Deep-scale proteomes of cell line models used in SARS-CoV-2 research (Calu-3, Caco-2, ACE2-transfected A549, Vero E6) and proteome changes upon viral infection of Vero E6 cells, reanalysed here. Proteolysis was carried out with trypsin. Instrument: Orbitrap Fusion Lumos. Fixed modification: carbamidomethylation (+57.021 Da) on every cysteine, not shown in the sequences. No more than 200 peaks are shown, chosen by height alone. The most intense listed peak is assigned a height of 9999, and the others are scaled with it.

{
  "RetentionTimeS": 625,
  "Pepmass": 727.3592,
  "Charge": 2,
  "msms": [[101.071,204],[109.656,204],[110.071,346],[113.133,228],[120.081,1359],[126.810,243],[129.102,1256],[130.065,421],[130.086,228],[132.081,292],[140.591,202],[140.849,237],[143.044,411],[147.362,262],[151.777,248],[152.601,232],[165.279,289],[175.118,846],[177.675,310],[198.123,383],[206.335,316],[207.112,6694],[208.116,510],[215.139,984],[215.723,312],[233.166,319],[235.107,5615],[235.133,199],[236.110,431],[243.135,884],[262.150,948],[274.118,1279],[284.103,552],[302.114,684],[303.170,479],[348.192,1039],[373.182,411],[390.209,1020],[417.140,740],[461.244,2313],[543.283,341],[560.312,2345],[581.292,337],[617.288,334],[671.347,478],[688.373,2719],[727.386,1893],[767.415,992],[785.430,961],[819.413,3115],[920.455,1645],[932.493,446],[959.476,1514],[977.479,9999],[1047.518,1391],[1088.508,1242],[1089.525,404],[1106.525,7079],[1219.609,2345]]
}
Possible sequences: {"SFLEGTMQVAQSR": 0.99}
Molecular formula: C61H100N18O21S
Monoisotopic mass: 1452.7031 Da
Mass error: +0.5 ppm
Explained intensity: 77%
Neutral mass: 1452.704 Da
Ion assignments:
  101.071 immonium Q
  120.081 immonium F
  175.118 y(1)
  207.112 a(2)
  208.116 a(2) iso1
  215.139 int(LE-CO)
  235.107 b(2)
  236.110 b(2) iso1
  243.135 int(LE)
  262.150 y(2)
  348.192 b(3)
  373.182 y(3)-NH3
  390.209 y(3)
  461.244 y(4)
  543.283 y(5)-NH3
  560.312 y(5)
  617.288 b(6)-H2O
  671.347 y(6)-NH3
  688.373 y(6)
  819.413 y(7)
  920.455 y(8)
  959.476 y(9)-H2O
  977.479 y(9)
  1088.508 y(10)-H2O
  1106.525 y(10)
  1219.609 y(11)